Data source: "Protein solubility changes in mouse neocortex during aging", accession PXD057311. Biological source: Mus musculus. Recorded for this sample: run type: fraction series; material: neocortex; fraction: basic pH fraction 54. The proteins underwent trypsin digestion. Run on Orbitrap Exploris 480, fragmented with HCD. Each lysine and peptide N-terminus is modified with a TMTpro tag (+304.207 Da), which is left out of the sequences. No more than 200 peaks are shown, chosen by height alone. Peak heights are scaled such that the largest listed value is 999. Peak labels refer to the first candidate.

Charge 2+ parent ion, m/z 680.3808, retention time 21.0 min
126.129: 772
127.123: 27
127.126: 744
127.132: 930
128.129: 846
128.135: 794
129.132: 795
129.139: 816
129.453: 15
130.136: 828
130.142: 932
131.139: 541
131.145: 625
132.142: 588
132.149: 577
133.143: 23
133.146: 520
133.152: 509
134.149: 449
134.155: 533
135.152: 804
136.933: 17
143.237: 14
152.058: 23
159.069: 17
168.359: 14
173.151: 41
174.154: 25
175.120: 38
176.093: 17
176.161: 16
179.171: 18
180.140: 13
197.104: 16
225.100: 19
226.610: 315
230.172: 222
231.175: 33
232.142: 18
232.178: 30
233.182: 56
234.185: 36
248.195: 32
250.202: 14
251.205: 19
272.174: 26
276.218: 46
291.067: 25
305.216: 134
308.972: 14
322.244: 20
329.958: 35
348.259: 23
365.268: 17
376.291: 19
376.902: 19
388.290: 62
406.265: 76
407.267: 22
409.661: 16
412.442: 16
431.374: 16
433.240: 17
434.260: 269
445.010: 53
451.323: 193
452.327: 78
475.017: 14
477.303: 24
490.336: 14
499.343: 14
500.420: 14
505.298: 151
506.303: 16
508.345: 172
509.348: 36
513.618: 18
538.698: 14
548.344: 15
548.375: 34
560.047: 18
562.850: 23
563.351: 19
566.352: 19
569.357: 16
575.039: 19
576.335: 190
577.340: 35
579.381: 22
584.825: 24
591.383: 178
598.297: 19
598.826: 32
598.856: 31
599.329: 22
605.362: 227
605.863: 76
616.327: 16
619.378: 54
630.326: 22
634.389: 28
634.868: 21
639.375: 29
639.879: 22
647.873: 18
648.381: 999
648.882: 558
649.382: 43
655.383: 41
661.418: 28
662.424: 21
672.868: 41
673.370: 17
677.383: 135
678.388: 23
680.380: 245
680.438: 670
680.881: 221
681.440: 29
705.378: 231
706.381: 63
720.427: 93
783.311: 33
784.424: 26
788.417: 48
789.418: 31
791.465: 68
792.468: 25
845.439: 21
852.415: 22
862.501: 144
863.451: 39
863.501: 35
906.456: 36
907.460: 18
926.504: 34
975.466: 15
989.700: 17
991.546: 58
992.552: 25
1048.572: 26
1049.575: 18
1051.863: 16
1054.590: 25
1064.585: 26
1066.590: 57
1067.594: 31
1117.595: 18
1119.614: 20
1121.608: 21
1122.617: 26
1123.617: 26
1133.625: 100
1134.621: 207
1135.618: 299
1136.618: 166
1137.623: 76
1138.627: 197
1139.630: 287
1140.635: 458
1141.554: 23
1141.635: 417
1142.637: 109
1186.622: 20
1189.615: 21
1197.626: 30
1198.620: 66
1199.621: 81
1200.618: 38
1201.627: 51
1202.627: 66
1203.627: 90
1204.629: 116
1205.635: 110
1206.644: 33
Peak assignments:
451.323	y1 +K
508.345	y2 +G
655.383	y3 +M[Oxidation]
784.424	y4 +E
926.504	y6 +AA
434.260	b1 +E
505.298	b2 +A
576.335	b3 +A
705.378	b4 +E
852.415	b5 +M[Oxidation]
490.336	y2-H2O
591.383	y3-CH4SO
720.427	y4-CH4SO
791.465	y5-CH4SO
862.501	y6-CH4SO
788.417	b5-CH4SO
845.439	b6-CH4SO
406.265	a1
477.303	a2
548.344	a3
677.383	a4
648.381	parent-CH4SO++
680.380	parent++
305.216	tag ion
126.129	reporter
127.123	reporter
127.126	reporter
127.132	reporter
128.129	reporter
128.135	reporter
129.132	reporter
129.139	reporter
130.136	reporter
130.142	reporter
131.139	reporter
131.145	reporter
132.142	reporter
132.149	reporter
133.143	reporter
133.146	reporter
133.152	reporter
134.149	reporter
134.155	reporter
135.152	reporter
407.267	a1 iso1
452.327	y1 iso1
506.303	b2 iso1
509.348	y2 iso1
577.340	b3 iso1
648.882	parent-CH4SO++ iso1
649.382	parent-CH4SO++ iso2
678.388	a4 iso1
680.881	parent++ iso1
706.381	b4 iso1
789.418	b5-CH4SO iso1
792.468	y5-CH4SO iso1
863.501	y6-CH4SO iso1
ID: EAAEM[Oxidation]GK
Probability: 99%
Formula: C45[13C]14H100N10[15N]4O19S
Theoretical neutral mass: 1358.7361 Da
Mass error: +8.0 ppm
Intensity explained: 72%
Backbone bonds with an ion: 6 of 6
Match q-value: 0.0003